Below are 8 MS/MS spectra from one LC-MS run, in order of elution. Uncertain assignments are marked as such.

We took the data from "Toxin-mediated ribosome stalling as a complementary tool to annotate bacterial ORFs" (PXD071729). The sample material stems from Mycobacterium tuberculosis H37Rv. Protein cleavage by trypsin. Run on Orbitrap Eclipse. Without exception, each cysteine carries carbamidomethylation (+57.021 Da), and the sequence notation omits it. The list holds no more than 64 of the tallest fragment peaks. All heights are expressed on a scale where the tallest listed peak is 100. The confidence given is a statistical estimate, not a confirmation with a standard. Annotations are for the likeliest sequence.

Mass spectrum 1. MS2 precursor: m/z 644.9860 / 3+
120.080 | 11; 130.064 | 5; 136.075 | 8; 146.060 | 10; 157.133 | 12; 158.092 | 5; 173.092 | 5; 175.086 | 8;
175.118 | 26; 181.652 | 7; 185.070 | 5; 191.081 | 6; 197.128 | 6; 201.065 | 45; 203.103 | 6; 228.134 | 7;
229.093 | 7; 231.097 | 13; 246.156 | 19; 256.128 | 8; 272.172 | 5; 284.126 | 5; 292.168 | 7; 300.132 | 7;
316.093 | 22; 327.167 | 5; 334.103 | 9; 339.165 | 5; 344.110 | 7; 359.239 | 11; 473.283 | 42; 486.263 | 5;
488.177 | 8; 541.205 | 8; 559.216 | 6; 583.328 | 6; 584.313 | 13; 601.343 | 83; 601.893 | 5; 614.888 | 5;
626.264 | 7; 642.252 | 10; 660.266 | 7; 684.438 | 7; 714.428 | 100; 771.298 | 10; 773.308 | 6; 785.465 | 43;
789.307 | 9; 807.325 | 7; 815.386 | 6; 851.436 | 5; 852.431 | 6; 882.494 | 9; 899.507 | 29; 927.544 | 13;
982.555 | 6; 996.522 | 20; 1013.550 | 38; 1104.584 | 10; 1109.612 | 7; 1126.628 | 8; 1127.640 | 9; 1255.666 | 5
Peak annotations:
| m/z | ion |
|---|---|
| 175.118 | y1 |
| 246.156 | y2 |
| 359.239 | y3 |
| 473.283 | y4 |
| 601.343 | y5 |
| 714.428 | y6 |
| 785.465 | y7 |
| 899.507 | y8 |
| 1013.550 | y9 |
| 1126.628 | y10 |
| 1255.666 | y11 |
| 334.103 | b2 |
| 807.325 | b7 |
| 158.092 | y1-NH3 |
| 584.313 | y5-NH3 |
| 996.522 | y9-NH3 |
| 1109.612 | y10-NH3 |
| 316.093 | b2-H2O |
| 488.177 | b4-H2O |
| 559.216 | b5-H2O |
| 660.266 | b6-H2O |
| 789.307 | b7-H2O |
| 191.081 | a1 |
| 173.092 | internal AT |
| 203.103 | internal TE-CO |
| 228.134 | internal LN |
| 229.093 | internal NN |
| 231.097 | internal TE |
| 300.132 | internal NNA |
| 1127.640 | y10 13C |
Candidates:
1. W(diox)DATATELNNALQNLAR - high
Chemical formula: C81H129N25O30
Order not shown by the fragments: W1-D2, A3-T6

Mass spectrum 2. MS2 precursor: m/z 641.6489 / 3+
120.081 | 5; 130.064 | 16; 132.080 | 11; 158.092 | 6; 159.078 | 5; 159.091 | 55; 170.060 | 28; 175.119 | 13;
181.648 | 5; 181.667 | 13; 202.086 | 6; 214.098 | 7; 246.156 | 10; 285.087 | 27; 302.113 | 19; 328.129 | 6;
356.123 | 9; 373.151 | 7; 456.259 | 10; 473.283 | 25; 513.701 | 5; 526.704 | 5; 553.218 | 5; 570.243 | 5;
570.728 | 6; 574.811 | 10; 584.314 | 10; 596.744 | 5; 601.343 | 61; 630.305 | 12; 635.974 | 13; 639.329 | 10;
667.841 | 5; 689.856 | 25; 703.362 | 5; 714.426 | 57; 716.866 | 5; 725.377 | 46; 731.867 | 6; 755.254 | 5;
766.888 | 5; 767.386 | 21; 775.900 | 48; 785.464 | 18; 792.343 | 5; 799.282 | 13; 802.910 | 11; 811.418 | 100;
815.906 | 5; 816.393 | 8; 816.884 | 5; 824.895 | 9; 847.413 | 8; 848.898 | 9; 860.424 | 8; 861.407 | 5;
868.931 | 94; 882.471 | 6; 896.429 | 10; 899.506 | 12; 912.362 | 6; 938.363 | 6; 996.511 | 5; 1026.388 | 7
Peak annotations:
| m/z | ion |
|---|---|
| 175.119 | y1 |
| 246.156 | y2 |
| 473.283 | y4 |
| 601.343 | y5 |
| 714.426 | y6 |
| 785.464 | y7 |
| 899.506 | y8 |
| 639.329 | y11^2 |
| 689.856 | y12^2 |
| 725.377 | y13^2 |
| 775.900 | y14^2 |
| 811.418 | y15^2 |
| 868.931 | y16^2 |
| 302.113 | b2 |
| 373.151 | b3 |
| 158.092 | y1-NH3 |
| 456.259 | y4-NH3 |
| 584.314 | y5-NH3 |
| 882.471 | y8-NH3 |
| 716.866 | y13-NH3^2 |
| 766.888 | y14-H2O^2 |
| 767.386 | y14-NH3^2 |
| 802.910 | y15-NH3^2 |
| 860.424 | y16-NH3^2 |
| 635.974 | precursor-NH3^3 |
| 159.091 | imm W |
Candidates:
1. WDATATELNNALQNLAR with a sodium ion in place of a proton (+21.982 Da); the site is not settled - high

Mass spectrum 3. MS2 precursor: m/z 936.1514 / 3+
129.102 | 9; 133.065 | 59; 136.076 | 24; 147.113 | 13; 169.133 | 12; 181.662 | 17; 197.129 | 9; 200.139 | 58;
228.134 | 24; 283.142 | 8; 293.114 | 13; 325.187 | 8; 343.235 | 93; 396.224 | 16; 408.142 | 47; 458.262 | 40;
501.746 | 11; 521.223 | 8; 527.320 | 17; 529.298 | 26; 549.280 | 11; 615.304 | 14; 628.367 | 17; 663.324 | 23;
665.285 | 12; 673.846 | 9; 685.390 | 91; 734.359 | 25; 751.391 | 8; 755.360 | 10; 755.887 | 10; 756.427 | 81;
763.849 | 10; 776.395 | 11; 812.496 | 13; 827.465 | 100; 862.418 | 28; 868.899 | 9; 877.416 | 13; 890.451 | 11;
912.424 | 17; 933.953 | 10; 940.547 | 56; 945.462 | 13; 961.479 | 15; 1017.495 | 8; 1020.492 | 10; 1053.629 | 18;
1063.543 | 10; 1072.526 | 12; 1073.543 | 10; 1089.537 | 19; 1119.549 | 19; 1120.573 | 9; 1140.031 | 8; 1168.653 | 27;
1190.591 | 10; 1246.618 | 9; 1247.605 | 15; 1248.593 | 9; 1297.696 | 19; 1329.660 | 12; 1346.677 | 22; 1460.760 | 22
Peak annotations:
| m/z | ion |
|---|---|
| 147.113 | y1 |
| 343.235 | y3 |
| 458.262 | y4 |
| 529.298 | y5 |
| 628.367 | y6 |
| 685.390 | y7 |
| 756.427 | y8 |
| 827.465 | y9 |
| 940.547 | y10 |
| 1053.629 | y11 |
| 527.320 | y11^2 |
| 1168.653 | y12 |
| 1297.696 | y13 |
| 1460.760 | y14 |
| 228.134 | b2 |
| 325.187 | b3 |
| 396.224 | b4 |
| 663.324 | b7 |
| 776.395 | b8 |
| 890.451 | b9 |
| 961.479 | b10 |
| 1089.537 | b11 |
| 1190.591 | b12 |
| 1247.605 | b13 |
| 1346.677 | b14 |
| 673.846 | b14^2 |
| 877.416 | b17^2 |
| 933.953 | b18^2 |
| 129.102 | y1-H2O |
| 1072.526 | b11-NH3 |
| 615.304 | b13-H2O^2 |
| 1329.660 | b14-NH3 |
| 868.899 | b17-NH3^2 |
| 1017.495 | b20-NH3^2 |
| 200.139 | a2 |
| 169.133 | internal PV-CO |
| 197.129 | internal PV |
| 293.114 | internal YE |
| 408.142 | internal YED |
| 521.223 | internal YEDL |
| 549.280 | internal PAGH(ox)GL |
| 136.076 | imm Y |
Candidates:
1. NLPAGH(ox)GLNAQTGVYEDLLAAGVADPVK - moderate

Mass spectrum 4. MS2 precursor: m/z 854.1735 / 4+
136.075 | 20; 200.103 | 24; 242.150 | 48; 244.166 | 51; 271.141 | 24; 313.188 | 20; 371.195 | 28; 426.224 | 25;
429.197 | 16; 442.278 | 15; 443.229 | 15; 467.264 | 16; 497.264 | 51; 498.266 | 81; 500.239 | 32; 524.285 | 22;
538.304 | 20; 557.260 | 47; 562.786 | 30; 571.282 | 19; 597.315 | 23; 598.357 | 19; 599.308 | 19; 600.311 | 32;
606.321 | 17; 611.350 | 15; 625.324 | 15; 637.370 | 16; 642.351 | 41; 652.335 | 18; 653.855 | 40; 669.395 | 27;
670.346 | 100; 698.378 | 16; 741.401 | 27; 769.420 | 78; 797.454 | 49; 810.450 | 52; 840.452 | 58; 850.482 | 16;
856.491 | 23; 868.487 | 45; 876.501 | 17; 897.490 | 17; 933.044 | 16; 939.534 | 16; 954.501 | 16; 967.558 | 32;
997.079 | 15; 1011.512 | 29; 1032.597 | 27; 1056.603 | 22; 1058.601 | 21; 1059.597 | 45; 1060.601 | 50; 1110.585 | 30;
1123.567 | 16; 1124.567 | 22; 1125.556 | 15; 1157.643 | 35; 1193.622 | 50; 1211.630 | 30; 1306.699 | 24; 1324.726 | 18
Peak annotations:
| m/z | ion |
|---|---|
| 600.311 | y5 |
| 810.450 | y7 |
| 136.075 | imm Y |
Candidates:
1. TFPMPSPFLVM(ox)ATQNPIEHEGVYPLPEAQR selected as M+1 - very low
2. TFPM(ox)PSPFLVMATQNPIEHEGVYPLPEAQR selected as M+1 - very low
The doubt is over which residue is modified.

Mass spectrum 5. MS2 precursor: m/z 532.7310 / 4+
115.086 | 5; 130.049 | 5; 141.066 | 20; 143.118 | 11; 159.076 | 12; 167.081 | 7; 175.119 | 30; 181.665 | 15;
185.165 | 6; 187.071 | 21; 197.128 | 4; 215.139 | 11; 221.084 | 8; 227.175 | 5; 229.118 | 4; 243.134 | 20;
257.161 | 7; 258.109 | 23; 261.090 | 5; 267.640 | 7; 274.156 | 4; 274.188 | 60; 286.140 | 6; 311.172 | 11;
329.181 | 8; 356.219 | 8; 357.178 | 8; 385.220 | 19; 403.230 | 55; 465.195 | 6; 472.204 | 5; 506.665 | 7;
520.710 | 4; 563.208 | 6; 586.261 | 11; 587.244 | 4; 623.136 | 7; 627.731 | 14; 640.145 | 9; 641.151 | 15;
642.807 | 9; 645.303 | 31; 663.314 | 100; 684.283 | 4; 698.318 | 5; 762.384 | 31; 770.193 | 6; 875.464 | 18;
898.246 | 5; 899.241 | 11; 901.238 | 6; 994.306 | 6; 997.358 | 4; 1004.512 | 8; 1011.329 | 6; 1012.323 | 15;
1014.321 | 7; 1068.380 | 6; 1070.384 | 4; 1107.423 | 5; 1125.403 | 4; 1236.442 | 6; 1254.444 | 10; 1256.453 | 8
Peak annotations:
| m/z | ion |
|---|---|
| 175.119 | y1 |
| 274.188 | y2 |
| 403.230 | y3 |
| 267.640 | y4^2 |
| 663.314 | y5 |
| 762.384 | y6 |
| 875.464 | y7 |
| 1004.512 | y8 |
| 187.071 | b2 |
| 258.109 | b3 |
| 357.178 | b4 |
| 472.204 | b5 |
| 640.145 | b6 |
| 257.161 | y2-NH3 |
| 385.220 | y3-H2O |
| 645.303 | y5-H2O |
| 159.076 | a2 |
| 329.181 | a4 |
| 215.139 | internal EL-CO |
| 227.175 | internal LL |
| 229.118 | internal VE |
| 243.134 | internal EL |
| 261.090 | internal EM |
| 286.140 | internal DAV |
| 356.219 | internal ELL |
Candidates:
1. ADAVDDEELLELVEMEVR with an iron(III) ion in place of three protons (+52.911 Da); the site is not settled - high

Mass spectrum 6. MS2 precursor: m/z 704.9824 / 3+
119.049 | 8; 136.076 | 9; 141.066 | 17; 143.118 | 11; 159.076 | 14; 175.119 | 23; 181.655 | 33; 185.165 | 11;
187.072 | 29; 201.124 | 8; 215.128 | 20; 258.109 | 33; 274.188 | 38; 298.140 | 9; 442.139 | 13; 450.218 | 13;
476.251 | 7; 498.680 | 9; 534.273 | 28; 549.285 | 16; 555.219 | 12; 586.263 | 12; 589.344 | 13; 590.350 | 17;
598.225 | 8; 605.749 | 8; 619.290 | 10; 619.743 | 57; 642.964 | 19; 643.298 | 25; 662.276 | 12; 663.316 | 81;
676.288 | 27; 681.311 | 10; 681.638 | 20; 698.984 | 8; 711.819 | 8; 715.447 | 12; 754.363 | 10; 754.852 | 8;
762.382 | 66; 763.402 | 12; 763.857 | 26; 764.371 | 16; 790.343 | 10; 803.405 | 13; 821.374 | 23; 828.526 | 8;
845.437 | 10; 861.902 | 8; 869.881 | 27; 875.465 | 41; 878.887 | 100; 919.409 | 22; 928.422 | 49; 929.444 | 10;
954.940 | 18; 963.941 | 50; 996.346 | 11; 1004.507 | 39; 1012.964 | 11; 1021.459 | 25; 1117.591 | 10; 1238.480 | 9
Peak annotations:
| m/z | ion |
|---|---|
| 175.119 | y1 |
| 274.188 | y2 |
| 534.273 | y4 |
| 663.316 | y5 |
| 762.382 | y6 |
| 875.465 | y7 |
| 1004.507 | y8 |
| 1117.591 | y9 |
| 763.857 | y12^2 |
| 821.374 | y13^2 |
| 878.887 | y14^2 |
| 928.422 | y15^2 |
| 963.941 | y16^2 |
| 642.964 | y16^3 |
| 1021.459 | y17^2 |
| 187.072 | b2 |
| 258.109 | b3 |
| 996.346 | b9 |
| 1238.480 | b11 |
| 754.852 | y12-H2O^2 |
| 869.881 | y14-H2O^2 |
| 919.409 | y15-H2O^2 |
| 954.940 | y16-H2O^2 |
| 159.076 | a2 |
| 698.984 | precursor-H2O^3 |
| 643.298 | y16^3 13C |
Candidates:
1. ADAVDDEELLELVEMEVR plus a calcium ion in place of two protons (+37.947 Da), site not determined - high

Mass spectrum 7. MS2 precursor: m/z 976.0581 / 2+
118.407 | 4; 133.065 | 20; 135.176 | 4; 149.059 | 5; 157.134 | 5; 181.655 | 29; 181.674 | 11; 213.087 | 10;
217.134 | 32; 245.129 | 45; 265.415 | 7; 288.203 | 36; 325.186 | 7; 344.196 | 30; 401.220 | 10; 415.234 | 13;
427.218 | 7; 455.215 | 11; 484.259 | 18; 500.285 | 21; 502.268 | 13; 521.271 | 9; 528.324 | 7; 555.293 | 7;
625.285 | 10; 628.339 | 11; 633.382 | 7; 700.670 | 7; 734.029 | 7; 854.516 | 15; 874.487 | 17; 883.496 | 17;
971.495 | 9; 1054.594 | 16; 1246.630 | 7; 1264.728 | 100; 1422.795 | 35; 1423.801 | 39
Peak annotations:
| m/z | ion |
|---|---|
| 288.203 | y2 |
| 500.285 | y4 |
| 628.339 | y5 |
| 854.516 | y7 |
| 1054.594 | y9 |
| 1264.728 | y11 |
| 1422.795 | y13 |
| 883.496 | y16^2 |
| 528.324 | b5 |
| 874.487 | y16-H2O^2 |
| 157.134 | a2 |
| 213.087 | internal PD |
| 217.134 | internal PF-CO |
| 245.129 | internal PF |
| 344.196 | internal PFV |
| 401.220 | internal PFVG |
| 502.268 | internal PFVGT |
| 1423.801 | y13 13C |
Candidates:
1. AIPFVGTPIAELIQPDLR selected as M+1 - high
Chemical formula: C91H148N22O25
Order not shown by the fragments: A1-I2, P3-V5, G6-T7, P8-I9, A10-E11, P15-D16, L17-R18

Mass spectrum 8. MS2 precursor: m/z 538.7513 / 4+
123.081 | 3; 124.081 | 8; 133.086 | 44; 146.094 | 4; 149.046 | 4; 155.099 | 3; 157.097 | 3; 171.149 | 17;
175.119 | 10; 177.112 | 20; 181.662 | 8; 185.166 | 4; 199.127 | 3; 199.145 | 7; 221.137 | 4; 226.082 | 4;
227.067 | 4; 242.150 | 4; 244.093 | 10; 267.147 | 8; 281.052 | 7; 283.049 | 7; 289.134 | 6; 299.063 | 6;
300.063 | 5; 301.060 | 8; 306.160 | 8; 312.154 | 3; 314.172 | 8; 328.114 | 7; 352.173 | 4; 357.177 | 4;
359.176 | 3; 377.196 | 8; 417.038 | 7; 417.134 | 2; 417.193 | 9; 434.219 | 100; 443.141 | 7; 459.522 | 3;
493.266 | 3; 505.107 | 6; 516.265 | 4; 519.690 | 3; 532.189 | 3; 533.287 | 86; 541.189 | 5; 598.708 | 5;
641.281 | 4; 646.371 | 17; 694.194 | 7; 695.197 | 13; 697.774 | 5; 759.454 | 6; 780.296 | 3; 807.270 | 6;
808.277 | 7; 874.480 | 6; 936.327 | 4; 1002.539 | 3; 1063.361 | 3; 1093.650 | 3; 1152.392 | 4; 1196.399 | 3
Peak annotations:
| m/z | ion |
|---|---|
| 175.119 | y1 |
| 306.160 | y2 |
| 377.196 | y3 |
| 434.219 | y4 |
| 533.287 | y5 |
| 267.147 | y5^2 |
| 646.371 | y6 |
| 759.454 | y7 |
| 874.480 | y8 |
| 1002.539 | y9 |
| 199.145 | b2 |
| 314.172 | b3 |
| 694.194 | b6 |
| 807.270 | b7 |
| 936.327 | b8 |
| 289.134 | y2-NH3 |
| 417.193 | y4-NH3 |
| 516.265 | y5-NH3 |
| 493.266 | y9-NH3^2 |
| 171.149 | a2 |
| 157.097 | internal VG |
| 242.150 | internal LQ |
| 244.093 | internal QD |
| 312.154 | internal VDP |
| 357.177 | internal LQD |
| 359.176 | internal VGAM |
Candidates:
1. VVDPDDIETLQDLIVGAMR plus an iron(III) ion in place of three protons (+52.911 Da), site not determined - high